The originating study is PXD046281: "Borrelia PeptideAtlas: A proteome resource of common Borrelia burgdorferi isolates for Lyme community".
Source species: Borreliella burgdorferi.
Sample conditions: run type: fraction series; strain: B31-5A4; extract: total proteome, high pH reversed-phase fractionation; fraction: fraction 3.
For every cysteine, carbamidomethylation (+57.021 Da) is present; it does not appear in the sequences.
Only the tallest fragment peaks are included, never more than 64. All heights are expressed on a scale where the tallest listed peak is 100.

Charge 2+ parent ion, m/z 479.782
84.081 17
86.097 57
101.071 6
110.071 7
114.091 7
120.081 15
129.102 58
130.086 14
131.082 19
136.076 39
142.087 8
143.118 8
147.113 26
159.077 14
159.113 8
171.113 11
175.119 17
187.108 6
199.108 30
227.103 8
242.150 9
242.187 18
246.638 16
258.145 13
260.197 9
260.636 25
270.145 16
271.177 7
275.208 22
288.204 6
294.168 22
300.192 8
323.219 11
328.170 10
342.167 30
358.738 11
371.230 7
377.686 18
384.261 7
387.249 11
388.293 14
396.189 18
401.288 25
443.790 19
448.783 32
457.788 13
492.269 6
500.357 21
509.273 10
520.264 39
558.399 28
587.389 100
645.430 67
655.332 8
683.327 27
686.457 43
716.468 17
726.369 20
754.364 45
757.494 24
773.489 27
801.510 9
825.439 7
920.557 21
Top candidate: [Acetyl]-AEASIVAKK
Confidence: very strong, 99%
PTMs: acetylation on the N-terminus
Monoisotopic mass: 957.5495 Da
Precursor neutral mass: 957.549 Da
Order not fixed by the main ion series: A1-E2, I5-A7
Peak labels:
84.081 17 K-17 immonium
86.097 57 L/I immonium
101.071 6 n/a
110.071 7 n/a
114.091 7 n/a
120.081 15 n/a
129.102 58 y1-18
130.086 14 y1-17
131.082 19 n/a
136.076 39 n/a
142.087 8 n/a
143.118 8 n/a
147.113 26 y1
159.077 14 n/a
159.113 8 n/a
171.113 11 n/a
175.119 17 n/a
187.108 6 n/a
199.108 30 n/a
227.103 8 n/a
242.150 9 n/a
242.187 18 n/a
246.638 16 n/a
258.145 13 n/a
260.197 9 n/a
260.636 25 n/a
270.145 16 n/a
271.177 7 n/a
275.208 22 y2
288.204 6 n/a
294.168 22 n/a
300.192 8 n/a
323.219 11 y6^2+
328.170 10 n/a
342.167 30 n/a
358.738 11 y7^2+
371.230 7 n/a
377.686 18 n/a
384.261 7 n/a
387.249 11 n/a
388.293 14 n/a
396.189 18 n/a
401.288 25 n/a
443.790 19 n/a
448.783 32 n/a
457.788 13 n/a
492.269 6 n/a
500.357 21 n/a
509.273 10 n/a
520.264 39 n/a
558.399 28 y5
587.389 100 n/a
645.430 67 y6
655.332 8 n/a
683.327 27 n/a
686.457 43 n/a
716.468 17 y7
726.369 20 n/a
754.364 45 n/a
757.494 24 n/a
773.489 27 n/a
801.510 9 n/a
825.439 7 n/a
920.557 21 n/a